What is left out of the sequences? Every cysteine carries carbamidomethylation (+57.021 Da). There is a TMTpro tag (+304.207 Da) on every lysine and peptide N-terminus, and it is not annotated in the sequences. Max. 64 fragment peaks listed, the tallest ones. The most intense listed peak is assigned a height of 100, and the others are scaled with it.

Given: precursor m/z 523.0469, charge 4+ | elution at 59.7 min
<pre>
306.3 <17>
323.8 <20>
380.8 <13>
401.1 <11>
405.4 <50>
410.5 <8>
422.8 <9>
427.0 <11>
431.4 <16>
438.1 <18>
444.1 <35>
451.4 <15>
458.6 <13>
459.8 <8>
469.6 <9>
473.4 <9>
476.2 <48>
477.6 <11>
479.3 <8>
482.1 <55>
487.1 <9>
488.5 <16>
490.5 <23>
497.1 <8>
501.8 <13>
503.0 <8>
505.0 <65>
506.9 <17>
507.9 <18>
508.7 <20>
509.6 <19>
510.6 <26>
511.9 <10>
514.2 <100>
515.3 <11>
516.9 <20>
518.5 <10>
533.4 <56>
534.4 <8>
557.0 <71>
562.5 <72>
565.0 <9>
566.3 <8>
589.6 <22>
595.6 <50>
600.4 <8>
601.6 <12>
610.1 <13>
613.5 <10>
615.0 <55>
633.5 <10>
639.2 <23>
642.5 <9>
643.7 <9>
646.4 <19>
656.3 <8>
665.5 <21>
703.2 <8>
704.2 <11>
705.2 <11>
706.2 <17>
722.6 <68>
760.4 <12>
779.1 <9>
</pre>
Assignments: y2 = 306.3, y3 = 405.4, y4 = 533.4, y5 = 646.4, y6 = 760.4, b3 = 642.5, b9++ = 615.0, b9+++ = 410.5, b10++ = 665.5, b10+++ = 444.1, b11++ = 722.6, b11+++ = 482.1, b12++ = 779.1, b13+++ = 562.5, b14+++ = 595.6, b6-H2O++ = 479.3, y4 M+1 = 534.4
Putative peptide: SLHPHVPGVTNLQVMR (prob. 99%)
PTMs: only the fixed ones | Formula: C86[13C]7H154N26[15N]2O24S | Mass error: -0.1 ppm | Cleavages seen: 7 of 15 | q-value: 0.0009 | Protein's organism: Homo sapiens | Order not fixed by the main ion series: S1-H3, P4-V9, M15-R16

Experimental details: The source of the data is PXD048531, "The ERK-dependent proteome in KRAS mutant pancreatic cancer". The analysed material came from Homo sapiens. Conditions of this sample: material: cultured cells; health: pancreatic ductal adenocarcinoma (KRAS mutant); extract: total peptides (global proteome); multiplexed conditions: SCH772984 1 uM vs vehicle (DMSO), 1 h and 24 h; fraction: 16. Proteolysis was carried out with trypsin. Precursors were fragmented using CID; instrument: Orbitrap Fusion Lumos. Fragment m/z values are accurate only to about 0.5.